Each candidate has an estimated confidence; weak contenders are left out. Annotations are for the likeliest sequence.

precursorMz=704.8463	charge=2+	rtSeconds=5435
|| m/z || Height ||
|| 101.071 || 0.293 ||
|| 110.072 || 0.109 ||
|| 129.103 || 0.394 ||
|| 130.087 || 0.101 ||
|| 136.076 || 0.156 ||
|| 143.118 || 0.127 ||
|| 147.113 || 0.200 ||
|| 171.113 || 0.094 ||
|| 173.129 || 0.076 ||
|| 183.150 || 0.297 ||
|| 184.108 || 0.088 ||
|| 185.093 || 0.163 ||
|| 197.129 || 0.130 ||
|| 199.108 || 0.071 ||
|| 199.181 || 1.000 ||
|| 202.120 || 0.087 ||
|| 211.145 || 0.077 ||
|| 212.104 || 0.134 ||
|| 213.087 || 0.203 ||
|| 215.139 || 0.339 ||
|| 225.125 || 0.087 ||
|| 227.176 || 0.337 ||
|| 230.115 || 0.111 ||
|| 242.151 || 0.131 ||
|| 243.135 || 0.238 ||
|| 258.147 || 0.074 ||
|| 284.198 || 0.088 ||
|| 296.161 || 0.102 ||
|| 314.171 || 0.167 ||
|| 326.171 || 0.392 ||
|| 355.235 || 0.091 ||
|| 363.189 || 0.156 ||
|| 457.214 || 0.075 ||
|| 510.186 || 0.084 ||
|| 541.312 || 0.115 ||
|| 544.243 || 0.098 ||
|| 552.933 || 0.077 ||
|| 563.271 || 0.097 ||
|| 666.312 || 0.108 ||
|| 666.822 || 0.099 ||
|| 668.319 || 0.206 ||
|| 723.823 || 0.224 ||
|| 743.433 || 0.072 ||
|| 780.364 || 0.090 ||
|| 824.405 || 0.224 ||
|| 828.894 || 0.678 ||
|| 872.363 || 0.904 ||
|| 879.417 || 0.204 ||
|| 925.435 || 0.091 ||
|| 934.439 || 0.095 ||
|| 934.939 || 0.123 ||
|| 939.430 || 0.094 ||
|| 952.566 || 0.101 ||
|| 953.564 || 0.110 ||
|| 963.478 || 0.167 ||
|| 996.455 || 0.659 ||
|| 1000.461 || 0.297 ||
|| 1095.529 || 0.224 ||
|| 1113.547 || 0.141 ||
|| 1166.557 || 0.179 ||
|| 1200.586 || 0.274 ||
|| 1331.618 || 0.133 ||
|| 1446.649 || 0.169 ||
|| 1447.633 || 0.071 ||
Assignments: 668.32 is y5, 824.41 is y7, 939.43 is y8, 996.46 is y9, 1095.53 is y10, 1166.56 is y11, 243.14 is b2, 314.17 is b3, 225.13 is b2-H2O, 296.16 is b3-H2O, 215.14 is a2, 284.20 is int(LAV), 136.08 is imm Y
Sequences that fit:
#1 ELAVGDGVYWSGR	firm
Formula: C63H93N17O20 | Monoisotopic mass: 1407.6783 Da | Mass error: -0.2 ppm | Share of listed intensity explained: 22% | Cleavages seen: 6 of 12 | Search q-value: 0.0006 | Precursor neutral mass: 1407.678 Da | Termini: one end was not made by the enzyme | Order not shown by the fragments: E1-L2, G7-V8, Y9-R13

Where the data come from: Proteolysis: trypsin. Which fragmentation method? HCD.